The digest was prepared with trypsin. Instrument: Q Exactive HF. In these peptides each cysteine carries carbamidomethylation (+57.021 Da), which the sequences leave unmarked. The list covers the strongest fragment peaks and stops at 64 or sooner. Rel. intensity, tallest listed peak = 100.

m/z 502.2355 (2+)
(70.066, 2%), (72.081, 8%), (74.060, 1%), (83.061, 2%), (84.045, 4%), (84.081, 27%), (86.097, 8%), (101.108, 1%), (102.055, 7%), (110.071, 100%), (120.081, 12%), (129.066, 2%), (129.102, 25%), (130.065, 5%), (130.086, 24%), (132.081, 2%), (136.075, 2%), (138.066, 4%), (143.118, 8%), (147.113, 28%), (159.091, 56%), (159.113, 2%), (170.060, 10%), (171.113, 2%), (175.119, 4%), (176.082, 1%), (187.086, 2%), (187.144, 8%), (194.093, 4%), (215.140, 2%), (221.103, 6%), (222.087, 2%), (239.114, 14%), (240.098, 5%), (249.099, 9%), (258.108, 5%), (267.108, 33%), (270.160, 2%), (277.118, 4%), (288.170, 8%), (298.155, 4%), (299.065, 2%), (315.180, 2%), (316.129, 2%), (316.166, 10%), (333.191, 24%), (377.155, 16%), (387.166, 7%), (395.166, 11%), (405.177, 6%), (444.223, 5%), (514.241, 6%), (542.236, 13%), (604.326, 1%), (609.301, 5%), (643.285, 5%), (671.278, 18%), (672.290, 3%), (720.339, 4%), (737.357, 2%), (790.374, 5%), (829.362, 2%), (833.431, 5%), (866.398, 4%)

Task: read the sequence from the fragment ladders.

For the precursor at m/z 502.2355 in charge state 2+, the neutral mass is 1002.456 Da.

With water plus a proton (19.018) as the starting point, the y ladder from the C-terminus reads:
y1 147.113: +128.095 = K
y2 333.191: +186.078 = W
y4 609.301: +276.110 = a gap that could be E + F
y5 737.357: +128.056 = Q
y6 866.398: +129.041 = E
From the end of the y ladder to the whole peptide (MH+): 137.07 = H

From a start of one proton (1.007), the b ions read from the N-terminal end:
b2 267.108: +266.101 = a gap that could be E + H
b3 395.166: +128.058 = Q
b4 542.236: +147.070 = F
b5 671.278: +129.042 = E
Delta mass, final b ion to full peptide (MH+ minus water): 314.18 = a gap that could be K + W

matched_peptide = HEQFEWK; calculated_mass = 1002.456 Da.

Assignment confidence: 0.99
Matched peaks: 147.11: y1, 333.19: y2, 609.30: y4, 737.36: y5, 866.40: y6, 267.11: b2, 395.17: b3, 542.24: b4, 671.28: b5, 129.10: y1-H2O, 130.09: y1-NH3, 315.18: y2-H2O, 316.17: y2-NH3, 444.22: y3-H2O, 720.34: y5-NH3, 249.10: b2-H2O, 377.16: b3-H2O, 239.11: a2, 514.24: a4, 643.29: a5, 240.10: internal EQ-H2O, 258.11: internal EQ, 277.12: internal FE, 316.13: internal EW, 387.17: internal EQF-H2O, 405.18: internal EQF, 84.05: imm(E-H2O), 84.08: imm(K-NH3), 101.11: imm(K), 102.06: imm(E), 110.07: imm(H), 120.08: imm(F), 159.09: imm(W)